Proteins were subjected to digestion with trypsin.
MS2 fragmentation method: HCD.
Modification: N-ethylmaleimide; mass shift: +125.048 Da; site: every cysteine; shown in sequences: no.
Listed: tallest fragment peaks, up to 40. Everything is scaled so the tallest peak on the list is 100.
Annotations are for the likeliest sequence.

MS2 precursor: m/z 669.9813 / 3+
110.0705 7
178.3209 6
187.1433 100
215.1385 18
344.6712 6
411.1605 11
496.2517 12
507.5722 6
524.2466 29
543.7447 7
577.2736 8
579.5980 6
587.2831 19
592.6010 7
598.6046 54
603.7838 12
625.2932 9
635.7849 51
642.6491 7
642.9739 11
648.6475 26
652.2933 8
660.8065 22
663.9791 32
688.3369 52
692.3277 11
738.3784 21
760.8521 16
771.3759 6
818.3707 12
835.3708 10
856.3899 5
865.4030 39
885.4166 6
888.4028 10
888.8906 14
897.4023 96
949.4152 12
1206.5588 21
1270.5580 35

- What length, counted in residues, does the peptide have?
  18 residues in total.

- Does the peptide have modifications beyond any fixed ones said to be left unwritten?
  Yes - oxidation on M12.

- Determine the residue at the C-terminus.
  Arginine, symbol R.

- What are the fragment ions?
  110.0705,imm. H
187.1433,a2
215.1385,b2
344.6712,y6^2+
411.1605,int(GTDH)
543.7447,y9^2+
579.5980,y15^3+
587.2831,b11^2+
598.6046,y16^3+
603.7838,y11-CH4SO^2+
625.2932,b6
635.7849,y11^2+
648.6475,precursor-CH4SO^3+
652.2933,b12-NH3^2+
660.8065,b12^2+
663.9791,precursor-H2O^3+
688.3369,y6
692.3277,y12^2+
738.3784,b7
760.8521,y13^2+
771.3759,y7-CH4SO
818.3707,y14^2+
835.3708,y7
865.4030,y16-CH4SO^2+
885.4166,y8-CH4SO
888.4028,y16-H2O^2+
888.8906,y16-NH3^2+
897.4023,y16^2+
949.4152,y8
1206.5588,y11-CH4SO
1270.5580,y11

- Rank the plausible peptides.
  TIGTDHIPSHNM(ox)PQNSSR
Confidence in the match: 99%